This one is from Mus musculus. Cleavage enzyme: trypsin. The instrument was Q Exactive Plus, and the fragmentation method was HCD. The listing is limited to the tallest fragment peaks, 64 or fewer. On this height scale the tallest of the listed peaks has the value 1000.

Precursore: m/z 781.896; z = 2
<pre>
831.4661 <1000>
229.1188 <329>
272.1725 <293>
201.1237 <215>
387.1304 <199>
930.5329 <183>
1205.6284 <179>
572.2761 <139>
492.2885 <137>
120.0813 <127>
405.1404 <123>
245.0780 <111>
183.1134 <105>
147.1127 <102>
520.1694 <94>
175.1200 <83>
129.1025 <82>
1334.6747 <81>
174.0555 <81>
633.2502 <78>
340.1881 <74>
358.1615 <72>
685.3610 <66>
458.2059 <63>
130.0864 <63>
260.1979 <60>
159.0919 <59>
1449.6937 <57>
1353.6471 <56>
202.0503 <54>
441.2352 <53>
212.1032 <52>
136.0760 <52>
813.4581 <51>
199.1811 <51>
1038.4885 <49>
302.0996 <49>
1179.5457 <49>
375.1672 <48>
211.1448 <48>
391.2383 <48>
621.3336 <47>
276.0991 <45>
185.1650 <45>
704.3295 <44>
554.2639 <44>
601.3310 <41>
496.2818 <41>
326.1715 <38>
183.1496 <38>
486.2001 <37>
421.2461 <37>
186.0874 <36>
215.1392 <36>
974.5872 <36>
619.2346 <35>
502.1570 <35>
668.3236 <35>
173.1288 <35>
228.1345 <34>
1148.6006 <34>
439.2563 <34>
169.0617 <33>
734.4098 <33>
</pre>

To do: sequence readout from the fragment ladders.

The 2+ precursor at m/z 781.896 corresponds to a neutral mass of 1561.777 Da.

Reading the y ions from the C-terminus, with water plus a proton (19.018) as the start:
y1 147.1127: +128.0949 = K
y2 260.1979: +113.0852 = L/I
y3 391.2383: +131.0404 = M
y4 492.2885: +101.0502 = T
y5 621.3336: +129.0451 = E
y6 734.4098: +113.0762 = L/I
y7 831.4661: +97.0563 = P
y8 930.5329: +99.0668 = V
y? 1148.6006: +218.0677 = a mass that would fit A + M(+15.99), or M + S
y? 1205.6284: +57.0278 = G
y? 1334.6747: +129.0463 = E
y? 1449.6937: +115.0190 = D
Between the last y ion and the whole peptide (MH+): 113.09 = L/I

b series from the N-terminal end, starting value H+ (1.007):
b2 229.1188: +228.1115 = a mass that would fit D + L/I, or E + V, or M + P
b3 358.1615: +129.0427 = E
b5 633.2502: +275.0887 = a mass that would fit M(+15.99) + Q

Reading, N- to C-terminus: LDEG[gap 218.0677]VPLETMLK (unresolved stretches are given as masses). L is written for L/I.

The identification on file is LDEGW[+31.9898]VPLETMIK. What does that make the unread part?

218.0677: W[+31.9898], 218.069 by calculation
Its calculated mass is 1561.770 Da, and the precursor gives 1561.777.

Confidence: fairly confident
Fragment annotation: y(7) (831.4661), b(2) (229.1188), a(2) (201.1237), int EGW[+31.9898]-H2O (387.1304), y(8) (930.5329), y(10) (1205.6284), int PLETM (572.2761), y(4) (492.2885), int EGW[+31.9898] (405.1404), int DE (245.0780), y(1) (147.1127), int DEGW[+31.9898] (520.1694), y(1)-H2O (129.1025), y(11) (1334.6747), b(5) (633.2502), int PLE (340.1881), b(3) (358.1615), int PLETMI (685.3610), y(1)-NH3 (130.0864), y(2) (260.1979), Imm-W (159.0919), y(12) (1449.6937), int PLET (441.2352), y(7)-H2O (813.4581), int DEG (302.0996), int GW[+31.9898]V (375.1672), int PL (211.1448), y(3) (391.2383), y(5) (621.3336), int GW[+31.9898] (276.0991), int PL-CO (183.1496), y(9) (1148.6006), int VPLE (439.2563), y(6) (734.4098)